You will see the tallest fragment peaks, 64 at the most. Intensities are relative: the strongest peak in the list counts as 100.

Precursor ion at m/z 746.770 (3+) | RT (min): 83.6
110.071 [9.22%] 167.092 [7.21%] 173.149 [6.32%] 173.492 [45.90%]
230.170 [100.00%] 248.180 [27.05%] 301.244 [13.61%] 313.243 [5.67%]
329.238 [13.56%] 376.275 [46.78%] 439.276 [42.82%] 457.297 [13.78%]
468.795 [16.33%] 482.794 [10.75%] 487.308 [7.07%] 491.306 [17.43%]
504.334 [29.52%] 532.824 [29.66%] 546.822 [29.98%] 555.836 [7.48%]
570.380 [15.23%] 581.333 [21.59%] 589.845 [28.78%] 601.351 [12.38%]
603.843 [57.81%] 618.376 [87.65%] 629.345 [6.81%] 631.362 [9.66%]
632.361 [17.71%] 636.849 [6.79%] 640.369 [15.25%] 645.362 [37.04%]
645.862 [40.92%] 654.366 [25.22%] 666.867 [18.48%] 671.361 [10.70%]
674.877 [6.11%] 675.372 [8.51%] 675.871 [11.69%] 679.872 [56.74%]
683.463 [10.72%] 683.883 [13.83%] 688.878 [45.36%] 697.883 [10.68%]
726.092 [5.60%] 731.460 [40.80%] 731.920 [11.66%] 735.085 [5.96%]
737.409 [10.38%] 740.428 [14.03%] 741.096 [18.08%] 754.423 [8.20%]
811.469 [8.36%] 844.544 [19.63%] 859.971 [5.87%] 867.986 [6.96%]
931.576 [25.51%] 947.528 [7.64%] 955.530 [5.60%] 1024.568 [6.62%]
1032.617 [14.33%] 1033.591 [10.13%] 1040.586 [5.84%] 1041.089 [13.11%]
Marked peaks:
ion	m/z
y1 +K(tmt)	376.28
y2 +Q	504.33
y3 +N	618.38
y4 +I	731.46
y5 +L	844.54
y6 +S	931.58
y7 +T	1032.62
y14 2+	955.53
b1 +(tmt)-V	329.24
b2 +Q	457.30
b3 +L	570.38
b4 +L	683.46
b5 2+ +H(cam)	439.28
b6 2+ +S	482.79
b7 2+ +Q	546.82
b8 2+ +N	603.84
b9 2+ +T	654.37
b10 2+ +S	697.88
b11 2+ +L	754.42
b13 2+ +IN	867.99
y2-NH3	487.31
y3-NH3	601.35
b9-H2O 2+	645.36
b10-H2O 2+	688.88
a1	301.24
prec-NH3 3+	741.10
imm. H	110.07
tag ion	230.17
b9-H2O 2+ isotope	645.86
Ranked matches:
1) (tmt)-VQLLH(cam)SQNTSLINQK(tmt)	0.90
Chemical formula: C92[13C]8H170N26[15N]2O29 | Intensity explained: 61% | Cleavages seen: 14 of 14 | Order not fixed by the main ion series: none

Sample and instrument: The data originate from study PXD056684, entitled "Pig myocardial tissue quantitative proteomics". Sample origin: Sus scrofa domesticus. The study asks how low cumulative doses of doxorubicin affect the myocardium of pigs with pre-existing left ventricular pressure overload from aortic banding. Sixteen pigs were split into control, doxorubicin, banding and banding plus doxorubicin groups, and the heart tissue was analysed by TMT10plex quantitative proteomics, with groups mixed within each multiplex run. Conditions of this sample: strain: Large White; material: myocardial tissue. Digestion was done with trypsin. Data were collected with HCD fragmentation on Orbitrap Fusion.